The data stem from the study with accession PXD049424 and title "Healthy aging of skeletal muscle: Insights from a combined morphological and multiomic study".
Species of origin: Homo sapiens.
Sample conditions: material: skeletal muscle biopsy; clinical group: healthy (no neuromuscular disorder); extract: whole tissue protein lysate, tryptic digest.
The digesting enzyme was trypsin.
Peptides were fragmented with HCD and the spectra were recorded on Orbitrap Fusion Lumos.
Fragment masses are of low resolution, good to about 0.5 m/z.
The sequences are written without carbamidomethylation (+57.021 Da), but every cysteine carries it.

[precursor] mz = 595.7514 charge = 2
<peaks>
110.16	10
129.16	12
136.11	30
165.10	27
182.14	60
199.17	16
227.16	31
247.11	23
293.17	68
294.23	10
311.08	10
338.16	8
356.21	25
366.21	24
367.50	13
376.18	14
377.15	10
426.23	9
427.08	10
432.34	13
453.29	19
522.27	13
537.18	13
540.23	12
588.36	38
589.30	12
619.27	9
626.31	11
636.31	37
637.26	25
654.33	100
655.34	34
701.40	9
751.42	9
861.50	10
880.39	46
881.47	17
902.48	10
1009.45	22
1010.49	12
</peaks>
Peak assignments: {"H immonium": 110.16, "Y immonium": 136.11, "y1-NH3": 165.10, "y1": 182.14, "y2-H2O": 293.17, "y2": 311.08, "a3": 338.16, "b3": 366.21, "b7(2+)": 376.18, "b4": 453.29, "b5-H2O": 522.27, "y4": 537.18, "b5": 540.23, "a6": 626.31, "b6-H2O": 636.31, "b6": 654.33, "b6 M+1": 655.34, "b7": 751.42, "b8": 880.39, "b8 M+1": 881.47, "b9": 1009.45, "b9 M+1": 1010.49}
Likeliest peptide: DLHSSNPEEY
Conf.: almost certain, 99%
Modified residues: none
Theoretical neutral mass: 1189.4887 Da
Error: -0.4 ppm
Bond coverage: 7 of 9
Protein: Isoform 7 of Myosin-binding protein C, slow-type (MYBPC1, Q00872-7)
Location: 1130-1139
Residues whose order the peaks leave open: D1-H3